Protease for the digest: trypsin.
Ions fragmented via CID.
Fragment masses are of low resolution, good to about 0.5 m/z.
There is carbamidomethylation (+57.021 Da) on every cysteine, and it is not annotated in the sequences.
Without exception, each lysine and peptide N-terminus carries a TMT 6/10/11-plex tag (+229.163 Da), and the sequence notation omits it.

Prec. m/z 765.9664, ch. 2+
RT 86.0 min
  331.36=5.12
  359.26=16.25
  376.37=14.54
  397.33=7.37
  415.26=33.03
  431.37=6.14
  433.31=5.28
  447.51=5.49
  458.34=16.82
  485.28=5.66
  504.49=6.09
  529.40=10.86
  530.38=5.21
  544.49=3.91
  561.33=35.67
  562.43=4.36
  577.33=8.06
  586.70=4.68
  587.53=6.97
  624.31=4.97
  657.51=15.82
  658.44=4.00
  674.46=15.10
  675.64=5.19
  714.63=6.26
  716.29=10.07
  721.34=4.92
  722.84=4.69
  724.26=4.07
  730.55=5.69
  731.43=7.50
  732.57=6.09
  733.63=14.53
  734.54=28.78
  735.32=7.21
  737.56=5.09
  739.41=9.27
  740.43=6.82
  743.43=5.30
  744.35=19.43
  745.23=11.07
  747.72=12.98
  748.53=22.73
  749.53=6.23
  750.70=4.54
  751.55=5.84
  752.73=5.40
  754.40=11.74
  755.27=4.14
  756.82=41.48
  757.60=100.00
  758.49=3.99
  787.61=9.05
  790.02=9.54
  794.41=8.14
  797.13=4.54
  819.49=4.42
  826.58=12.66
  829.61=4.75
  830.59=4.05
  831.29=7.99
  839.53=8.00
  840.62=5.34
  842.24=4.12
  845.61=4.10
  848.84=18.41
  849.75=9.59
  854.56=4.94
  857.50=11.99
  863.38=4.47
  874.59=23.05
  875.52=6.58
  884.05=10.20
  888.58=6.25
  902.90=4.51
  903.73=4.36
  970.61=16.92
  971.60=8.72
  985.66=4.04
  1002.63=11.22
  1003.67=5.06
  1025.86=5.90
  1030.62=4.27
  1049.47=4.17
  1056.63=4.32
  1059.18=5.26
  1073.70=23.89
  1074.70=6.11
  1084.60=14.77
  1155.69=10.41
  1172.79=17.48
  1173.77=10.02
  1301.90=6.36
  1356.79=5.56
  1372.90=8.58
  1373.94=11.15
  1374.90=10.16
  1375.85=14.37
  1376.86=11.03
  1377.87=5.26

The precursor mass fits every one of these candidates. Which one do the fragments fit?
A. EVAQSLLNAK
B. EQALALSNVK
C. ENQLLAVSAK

EVAQSLLNAK, labeled A. Matched fragment ions of the b and y series: 19 for A, 6 for B and 9 for C.

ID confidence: firm, 99%
Ion assignments: {"359.26": "b1", "376.37": "y1", "458.34": "b2", "529.40": "b3", "561.33": "y3", "562.43": "y3 isotope", "657.51": "b4", "658.44": "b4 isotope", "674.46": "y4", "675.64": "y4 isotope", "744.35": "b5", "745.23": "b5 isotope", "756.82": "precursor-H2O++", "787.61": "y5", "839.53": "b6-H2O", "857.50": "b6", "874.59": "y6", "875.52": "y6 isotope", "970.61": "b7", "971.60": "b7 isotope", "985.66": "y7-NH3", "1002.63": "y7", "1003.67": "y7 isotope", "1073.70": "y8", "1074.70": "y8 isotope", "1084.60": "b8", "1155.69": "b9", "1172.79": "y9", "1173.77": "y9 isotope"}